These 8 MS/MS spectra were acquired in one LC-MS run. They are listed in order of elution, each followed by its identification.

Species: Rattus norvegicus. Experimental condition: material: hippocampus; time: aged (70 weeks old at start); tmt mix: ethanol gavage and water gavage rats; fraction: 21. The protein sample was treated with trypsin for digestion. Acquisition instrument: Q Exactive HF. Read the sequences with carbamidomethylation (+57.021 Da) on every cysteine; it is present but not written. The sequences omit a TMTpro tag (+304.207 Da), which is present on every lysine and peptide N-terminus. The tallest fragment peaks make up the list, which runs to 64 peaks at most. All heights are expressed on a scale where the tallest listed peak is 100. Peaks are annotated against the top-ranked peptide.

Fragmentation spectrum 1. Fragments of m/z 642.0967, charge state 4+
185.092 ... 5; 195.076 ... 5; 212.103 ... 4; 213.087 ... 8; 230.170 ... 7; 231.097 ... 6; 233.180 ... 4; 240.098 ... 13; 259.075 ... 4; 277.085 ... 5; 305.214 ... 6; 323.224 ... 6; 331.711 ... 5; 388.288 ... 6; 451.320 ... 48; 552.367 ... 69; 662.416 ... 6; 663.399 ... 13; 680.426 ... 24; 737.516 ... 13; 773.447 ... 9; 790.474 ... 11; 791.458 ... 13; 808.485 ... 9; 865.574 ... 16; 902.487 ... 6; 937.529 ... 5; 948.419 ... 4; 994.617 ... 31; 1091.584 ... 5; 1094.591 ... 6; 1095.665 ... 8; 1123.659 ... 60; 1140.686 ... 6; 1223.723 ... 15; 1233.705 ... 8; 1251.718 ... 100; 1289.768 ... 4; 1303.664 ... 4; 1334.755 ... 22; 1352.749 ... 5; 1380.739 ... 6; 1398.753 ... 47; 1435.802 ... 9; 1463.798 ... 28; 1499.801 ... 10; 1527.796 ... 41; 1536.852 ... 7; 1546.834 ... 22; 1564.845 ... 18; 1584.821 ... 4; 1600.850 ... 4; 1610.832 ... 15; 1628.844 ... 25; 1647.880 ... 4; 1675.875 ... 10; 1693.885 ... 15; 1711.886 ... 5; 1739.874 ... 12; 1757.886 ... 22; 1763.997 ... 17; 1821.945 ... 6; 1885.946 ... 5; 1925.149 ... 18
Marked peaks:
ion	m/z
y1+ +K	451.320
y2+ +T	552.367
y3+ +Q	680.426
y4+ +Q	808.485
y5+ +E	937.529
b1+ +K	737.516
b2+ +Q	865.574
b3+ +E	994.617
b4+ +E	1123.659
b5+ +Q	1251.718
b6+ +M(ox)	1398.753
b7+ +E	1527.796
b8+ +T	1628.844
b9+ +E	1757.886
b10+ +Q	1885.946
y3-H2O+	662.416
y3-NH3+	663.399
y3-H2O++	331.711
y4-H2O+	790.474
y4-NH3+	791.458
b5-H2O+	1233.705
b6-CH4SO+	1334.755
b6-H2O+	1380.739
b7-CH4SO+	1463.798
b8-CH4SO+	1564.845
b8-H2O+	1610.832
b9-CH4SO+	1693.885
b9-H2O+	1739.874
b10-CH4SO+	1821.945
a4+	1095.665
a5+	1223.723
a7+	1499.801
a8+	1600.850
int ET-H2O	213.087
int ET	231.097
int M(ox)E-H2O	259.075
int M(ox)E	277.085
tag ion	305.214
Plausible peptides: {"KQEEQM(ox)ETEQQTK": "99%"}
Molecular formula: C89[13C]21H184N22[15N]6O38S; Cleavages seen: 12 of 12; Protein match: PC4 and SFRS1-interacting protein (Psip1, Q812D1); Residues: 315-327; Precursor neutral mass: 2564.358 Da; Order not shown by the fragments: none

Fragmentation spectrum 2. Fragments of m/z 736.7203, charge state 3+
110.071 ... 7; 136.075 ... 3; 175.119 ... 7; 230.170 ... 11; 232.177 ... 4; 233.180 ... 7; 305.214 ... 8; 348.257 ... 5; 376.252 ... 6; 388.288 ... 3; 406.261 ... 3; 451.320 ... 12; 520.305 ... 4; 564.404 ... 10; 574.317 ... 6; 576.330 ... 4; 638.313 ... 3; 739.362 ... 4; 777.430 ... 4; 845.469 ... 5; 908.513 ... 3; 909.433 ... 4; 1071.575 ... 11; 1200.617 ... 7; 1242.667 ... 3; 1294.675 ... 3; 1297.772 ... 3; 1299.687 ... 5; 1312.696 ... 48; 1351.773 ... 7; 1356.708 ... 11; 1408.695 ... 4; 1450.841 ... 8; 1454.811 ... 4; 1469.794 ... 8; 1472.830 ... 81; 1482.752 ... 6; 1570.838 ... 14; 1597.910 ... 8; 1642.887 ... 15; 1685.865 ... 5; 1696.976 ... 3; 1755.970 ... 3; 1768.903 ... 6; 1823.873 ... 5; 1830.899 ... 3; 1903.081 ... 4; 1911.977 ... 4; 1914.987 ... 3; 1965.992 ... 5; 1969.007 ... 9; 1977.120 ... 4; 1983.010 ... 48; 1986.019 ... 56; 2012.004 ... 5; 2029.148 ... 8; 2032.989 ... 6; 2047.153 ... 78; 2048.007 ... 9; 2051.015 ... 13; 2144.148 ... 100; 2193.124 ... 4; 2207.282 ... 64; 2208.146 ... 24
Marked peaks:
ion	m/z
y1+ +R	175.119
y5+	908.513
y6+ +Y	1071.575
y7+ +E	1200.617
y8+ +V	1299.687
y9+ +G	1356.708
y10+ +L	1469.794
y11+ +T	1570.838
y12+ +D	1685.865
b1+ +A	376.252
b3+ +M(ox)D	638.313
b4+ +T	739.362
y13-CH4SO+	1768.903
b3-CH4SO+	574.317
b6-CH4SO+	845.469
b11-CH4SO+	1408.695
a1+	348.257
precursor+	2208.146
imm Y	136.075
tag ion	305.214
Plausible peptides: {"AM(ox)DTLGVEYGDKER": "90%"}
Molecular formula: C82[13C]14H156N20[15N]4O32S; Cleavages seen: 10 of 13; Protein match: Guanine nucleotide-binding protein G(o) subunit alpha (Gnao1, P59215); Residues: 87-100; Precursor neutral mass: 2207.139 Da; Order not shown by the fragments: G10-E13

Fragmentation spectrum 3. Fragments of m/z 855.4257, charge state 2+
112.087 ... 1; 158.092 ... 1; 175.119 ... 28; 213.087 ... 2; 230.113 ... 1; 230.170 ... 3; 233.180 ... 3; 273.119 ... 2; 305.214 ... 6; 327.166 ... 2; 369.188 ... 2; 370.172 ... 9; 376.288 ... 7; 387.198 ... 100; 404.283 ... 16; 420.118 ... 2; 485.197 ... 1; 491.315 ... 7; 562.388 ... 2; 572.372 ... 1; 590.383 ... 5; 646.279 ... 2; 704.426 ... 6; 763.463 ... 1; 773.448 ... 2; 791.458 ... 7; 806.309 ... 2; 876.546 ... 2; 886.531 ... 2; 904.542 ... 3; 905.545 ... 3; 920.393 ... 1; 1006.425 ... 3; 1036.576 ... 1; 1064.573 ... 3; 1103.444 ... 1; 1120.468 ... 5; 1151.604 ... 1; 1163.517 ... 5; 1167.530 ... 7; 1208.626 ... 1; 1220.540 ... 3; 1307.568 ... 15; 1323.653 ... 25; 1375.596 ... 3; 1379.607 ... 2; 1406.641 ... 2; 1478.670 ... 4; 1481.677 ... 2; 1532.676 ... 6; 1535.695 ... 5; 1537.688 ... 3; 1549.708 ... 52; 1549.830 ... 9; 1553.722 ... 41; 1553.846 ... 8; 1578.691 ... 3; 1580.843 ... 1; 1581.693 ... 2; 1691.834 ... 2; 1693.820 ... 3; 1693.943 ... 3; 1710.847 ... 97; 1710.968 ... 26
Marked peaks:
ion	m/z
y1+ +R	175.119
y3+ +PD	387.198
y6+ +SGD	646.279
y7+ +C	806.309
y9+ +SL	1006.425
y10+ +N	1120.468
b1+ +V	404.283
b2+ +S	491.315
b3+ +V	590.383
b4+ +N	704.426
b5+ +S	791.458
b6+ +L	904.542
b7+ +C	1064.573
b8+ +S	1151.604
b9+ +G	1208.626
b10+ +D	1323.653
y1-NH3+	158.092
y2-NH3+	273.119
y3-H2O+	369.188
y3-NH3+	370.172
y4-NH3+	485.197
y10-NH3+	1103.444
b3-H2O+	572.372
b5-H2O+	773.448
b6-H2O+	886.531
a1+	376.288
a3+	562.388
a5+	763.463
a6+	876.546
a7+	1036.576
int DP	213.087
int CSGD	420.118
imm R-NH3	112.087
tag ion	305.214
b6+ isotope	905.545
Plausible peptides: {"VSVNSLCSGDPDR": "99%"}
Molecular formula: C63[13C]7H117N19[15N]2O26S; Cleavages seen: 11 of 12; Protein match: Copine 4 (Cpne4, A0ABK0LVU1); Residues: 230-242; Precursor neutral mass: 1708.837 Da; Order not shown by the fragments: P11-D12

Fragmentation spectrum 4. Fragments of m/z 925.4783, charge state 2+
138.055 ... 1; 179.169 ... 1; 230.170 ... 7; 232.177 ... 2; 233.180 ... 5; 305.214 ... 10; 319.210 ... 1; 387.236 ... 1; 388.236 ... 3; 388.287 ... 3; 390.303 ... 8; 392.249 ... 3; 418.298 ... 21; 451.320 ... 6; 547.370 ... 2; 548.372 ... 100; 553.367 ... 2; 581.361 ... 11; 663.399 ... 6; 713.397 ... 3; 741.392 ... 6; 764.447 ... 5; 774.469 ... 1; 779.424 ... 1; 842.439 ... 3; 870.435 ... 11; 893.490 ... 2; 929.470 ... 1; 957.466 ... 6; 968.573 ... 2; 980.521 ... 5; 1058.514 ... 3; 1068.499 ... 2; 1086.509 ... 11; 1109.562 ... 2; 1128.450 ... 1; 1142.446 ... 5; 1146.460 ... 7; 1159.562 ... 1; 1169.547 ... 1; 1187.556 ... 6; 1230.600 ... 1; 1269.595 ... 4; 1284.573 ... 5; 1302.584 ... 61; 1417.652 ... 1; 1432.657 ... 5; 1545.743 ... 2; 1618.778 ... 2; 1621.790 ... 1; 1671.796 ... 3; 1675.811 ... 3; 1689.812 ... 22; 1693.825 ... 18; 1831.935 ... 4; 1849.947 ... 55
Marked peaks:
ion	m/z
y1+ +K	451.320
y2+ +P	548.372
y3+ +D	663.399
y4+ +T	764.447
y5+ +E	893.490
y6+ +S	980.521
y7+ +E	1109.562
y8+ +C	1269.595
y9+ +Y	1432.657
b1+ +L	418.298
b2+ +Y	581.361
b3+ +C	741.392
b4+ +E	870.435
b5+ +S	957.466
b6+ +E	1086.509
b7+ +T	1187.556
b8+ +D	1302.584
b6-H2O+	1068.499
b7-H2O+	1169.547
b8-H2O+	1284.573
a1+	390.303
a2+	553.367
a3+	713.397
a4+	842.439
a5+	929.470
a6+	1058.514
a7+	1159.562
precursor+	1849.947
tag ion	305.214
Plausible peptides: {"LYCESETDPK": "99%"}
Molecular formula: C68[13C]14H130N14[15N]4O27S; Cleavages seen: 9 of 9; Protein match: Isoleucine--tRNA ligase, mitochondrial (Iars2, A0A0G2K261); Residues: 806-815; Precursor neutral mass: 1848.942 Da; Order not shown by the fragments: none

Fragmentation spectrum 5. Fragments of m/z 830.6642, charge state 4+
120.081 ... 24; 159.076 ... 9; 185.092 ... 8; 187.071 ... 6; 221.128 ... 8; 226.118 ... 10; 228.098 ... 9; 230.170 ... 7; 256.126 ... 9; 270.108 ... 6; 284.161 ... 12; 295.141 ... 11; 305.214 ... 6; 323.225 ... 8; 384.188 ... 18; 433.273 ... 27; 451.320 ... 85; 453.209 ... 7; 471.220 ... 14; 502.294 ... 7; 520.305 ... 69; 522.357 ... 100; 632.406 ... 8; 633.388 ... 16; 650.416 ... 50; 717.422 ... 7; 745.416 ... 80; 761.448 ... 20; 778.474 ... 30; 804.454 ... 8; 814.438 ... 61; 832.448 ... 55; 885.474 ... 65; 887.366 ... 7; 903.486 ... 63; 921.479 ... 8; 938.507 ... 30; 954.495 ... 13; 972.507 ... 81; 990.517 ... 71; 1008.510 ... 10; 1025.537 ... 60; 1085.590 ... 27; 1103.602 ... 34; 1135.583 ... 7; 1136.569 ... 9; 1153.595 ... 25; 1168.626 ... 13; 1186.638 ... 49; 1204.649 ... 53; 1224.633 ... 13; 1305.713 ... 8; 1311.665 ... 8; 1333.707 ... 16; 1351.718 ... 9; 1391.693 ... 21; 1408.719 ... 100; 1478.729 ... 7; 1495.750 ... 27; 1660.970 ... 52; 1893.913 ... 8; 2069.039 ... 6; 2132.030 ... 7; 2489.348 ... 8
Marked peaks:
ion	m/z
y1+ +K	451.320
y2+ +A	522.357
y3+ +Q	650.416
y4+ +Q	778.474
y5+ +C	938.507
y6+ +S	1025.537
y7+ +Q	1153.595
y8+ +A	1224.633
y9+ +S	1311.665
y11+ +SP	1495.750
b1+ +Q	433.273
b2+ +S	520.305
b4+ +PQ	745.416
b5+ +S	832.448
b6+ +A	903.486
b7+ +S	990.517
b8+ +L	1103.602
b9+ +T	1204.649
b10+ +F	1351.718
y3-H2O+	632.406
y3-NH3+	633.388
y4-NH3+	761.448
y5-NH3+	921.479
y6-NH3+	1008.510
y7-H2O+	1135.583
y7-NH3+	1136.569
y11-NH3+	1478.729
b2-H2O+	502.294
b5-H2O+	814.438
b6-H2O+	885.474
b7-H2O+	972.507
b8-H2O+	1085.590
b9-H2O+	1186.638
b10-H2O+	1333.707
b16-H2O+	1893.913
a4+	717.422
a5+	804.454
int SA	159.076
int SP	185.092
int GE	187.071
int PQ	226.118
int PQSA	384.188
int PQSAS	471.220
imm F	120.081
tag ion	305.214
Plausible peptides: {"QSPQSASLTFGEGTESPSAQSCQQAK": "99%"}
Molecular formula: C126[13C]14H225N35[15N]4O51S; Cleavages seen: 19 of 25; Protein match: FERM, ARHGEF and pleckstrin domain-containing protein 1 (Farp1, F1LYQ8); Residues: 388-413; Precursor neutral mass: 3318.628 Da; Order not shown by the fragments: P3-Q4, G11-E15, S16-P17

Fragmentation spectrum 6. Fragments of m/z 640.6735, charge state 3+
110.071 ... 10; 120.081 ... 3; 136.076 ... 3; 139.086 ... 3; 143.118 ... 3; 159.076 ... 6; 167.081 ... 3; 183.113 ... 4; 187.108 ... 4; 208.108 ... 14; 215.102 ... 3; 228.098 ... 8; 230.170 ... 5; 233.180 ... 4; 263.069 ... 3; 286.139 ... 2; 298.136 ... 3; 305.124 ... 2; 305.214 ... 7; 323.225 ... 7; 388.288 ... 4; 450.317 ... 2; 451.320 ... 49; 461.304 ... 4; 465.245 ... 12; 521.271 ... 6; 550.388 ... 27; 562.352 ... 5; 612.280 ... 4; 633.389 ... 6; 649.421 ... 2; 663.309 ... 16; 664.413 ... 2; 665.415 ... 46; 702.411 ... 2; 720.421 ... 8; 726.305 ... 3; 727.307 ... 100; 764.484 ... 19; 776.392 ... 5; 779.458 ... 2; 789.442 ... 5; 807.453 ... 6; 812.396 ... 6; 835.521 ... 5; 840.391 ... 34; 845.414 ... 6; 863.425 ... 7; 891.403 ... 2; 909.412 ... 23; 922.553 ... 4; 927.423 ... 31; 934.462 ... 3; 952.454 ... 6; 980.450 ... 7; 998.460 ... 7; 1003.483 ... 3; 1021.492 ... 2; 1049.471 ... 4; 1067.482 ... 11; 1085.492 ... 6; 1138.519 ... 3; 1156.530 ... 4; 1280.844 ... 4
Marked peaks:
ion	m/z
y1+ +K	451.320
y2+ +V	550.388
y3+ +D	665.415
y4+ +V	764.484
y5+ +A	835.521
y6+ +S	922.553
b1+ +C	465.245
b2+ +M(ox)	612.280
b3+ +D	727.307
b4+ +L	840.391
b5+ +S	927.423
b6+ +A	998.460
b7+ +S	1085.492
b8+ +A	1156.530
b3-CH4SO+	663.309
b4-CH4SO+	776.392
b5-CH4SO+	863.425
b5-H2O+	909.412
b6-CH4SO+	934.462
b6-H2O+	980.450
b7-CH4SO+	1021.492
b7-H2O+	1067.482
b8-H2O+	1138.519
a4+	812.396
int SA	159.076
int VD-CO	187.108
int VD	215.102
int M(ox)D	263.069
int AVD	286.139
tag ion	305.214
Plausible peptides: {"CM(ox)DLSASAVDVK": "99%"}
Molecular formula: C68[13C]14H140N16[15N]4O27S2; Cleavages seen: 11 of 11; Protein match: Piccolo (presynaptic cytomatrix protein) (Pclo, F1M7V4); Residues: 2688-2699; Precursor neutral mass: 1918.999 Da; Order not shown by the fragments: none

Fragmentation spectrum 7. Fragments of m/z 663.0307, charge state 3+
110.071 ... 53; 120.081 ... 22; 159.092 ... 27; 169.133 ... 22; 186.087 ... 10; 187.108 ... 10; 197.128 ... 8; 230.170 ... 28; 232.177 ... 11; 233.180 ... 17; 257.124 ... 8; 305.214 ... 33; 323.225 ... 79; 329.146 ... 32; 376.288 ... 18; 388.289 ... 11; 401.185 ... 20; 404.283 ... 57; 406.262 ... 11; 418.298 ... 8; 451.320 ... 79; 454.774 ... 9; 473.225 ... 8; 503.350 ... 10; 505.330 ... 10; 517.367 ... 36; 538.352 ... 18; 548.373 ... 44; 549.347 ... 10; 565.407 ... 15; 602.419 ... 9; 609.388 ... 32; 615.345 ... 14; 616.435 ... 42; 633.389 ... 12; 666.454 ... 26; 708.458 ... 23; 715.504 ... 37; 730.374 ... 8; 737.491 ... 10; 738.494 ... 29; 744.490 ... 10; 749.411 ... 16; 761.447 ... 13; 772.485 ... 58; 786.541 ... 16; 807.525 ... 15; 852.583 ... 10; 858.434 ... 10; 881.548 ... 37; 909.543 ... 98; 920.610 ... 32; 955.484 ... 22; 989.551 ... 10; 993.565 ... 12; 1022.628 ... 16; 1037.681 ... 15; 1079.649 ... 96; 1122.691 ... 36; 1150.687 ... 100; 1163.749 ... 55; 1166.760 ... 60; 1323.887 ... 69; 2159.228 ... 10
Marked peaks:
ion	m/z
y5+	615.345
y6+ +D	730.374
y7+ +Q	858.434
y8+ +P	955.484
b1+ +T	406.262
b3+ +LN	633.389
b4+ +Q	761.447
tag ion	305.214
Plausible peptides: {"TLNQLGTPQDTPELR": "90%"}
Molecular formula: C79[13C]7H144N22[15N]2O29; Cleavages seen: 7 of 14; Protein match: Syntaxin-7 (Stx7, O70257); Residues: 35-49; Precursor neutral mass: 1986.070 Da; Order not shown by the fragments: L2-N3, L5-T7, T11-R15

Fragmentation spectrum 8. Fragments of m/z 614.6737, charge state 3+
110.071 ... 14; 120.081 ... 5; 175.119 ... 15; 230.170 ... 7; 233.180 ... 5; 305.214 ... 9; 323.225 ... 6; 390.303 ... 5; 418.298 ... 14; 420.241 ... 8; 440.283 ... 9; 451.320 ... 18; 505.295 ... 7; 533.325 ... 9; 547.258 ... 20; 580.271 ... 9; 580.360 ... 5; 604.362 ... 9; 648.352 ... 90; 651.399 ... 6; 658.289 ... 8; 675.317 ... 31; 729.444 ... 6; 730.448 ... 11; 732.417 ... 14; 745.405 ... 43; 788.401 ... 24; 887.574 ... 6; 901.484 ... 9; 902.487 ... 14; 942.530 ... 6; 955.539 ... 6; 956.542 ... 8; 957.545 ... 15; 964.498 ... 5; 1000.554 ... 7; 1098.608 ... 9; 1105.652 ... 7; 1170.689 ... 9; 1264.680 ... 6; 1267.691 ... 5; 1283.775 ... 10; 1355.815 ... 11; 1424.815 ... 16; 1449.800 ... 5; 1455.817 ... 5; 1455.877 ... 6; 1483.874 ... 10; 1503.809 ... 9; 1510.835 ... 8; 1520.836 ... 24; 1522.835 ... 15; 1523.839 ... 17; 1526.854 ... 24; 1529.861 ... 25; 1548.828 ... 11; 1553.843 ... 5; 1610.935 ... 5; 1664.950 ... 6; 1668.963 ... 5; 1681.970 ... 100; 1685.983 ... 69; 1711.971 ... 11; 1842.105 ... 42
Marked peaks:
ion	m/z
y1+ +R	175.119
y5+	547.258
y6+ +Q	675.317
y7+ +I	788.401
y8+ +L	901.484
y9+ +V	1000.554
b1+ +D	420.241
b2+ +I	533.325
b3+ +D	648.352
b4+ +P	745.405
b12+	1553.843
y6-NH3+	658.289
b11-NH3+	1449.800
tag ion	305.214
Plausible peptides: {"DIDPPVLIQGNSNR": "99%"}
Molecular formula: C73[13C]7H133N21[15N]2O26; Cleavages seen: 11 of 13; Precursor neutral mass: 1840.999 Da; Order not shown by the fragments: G10-S12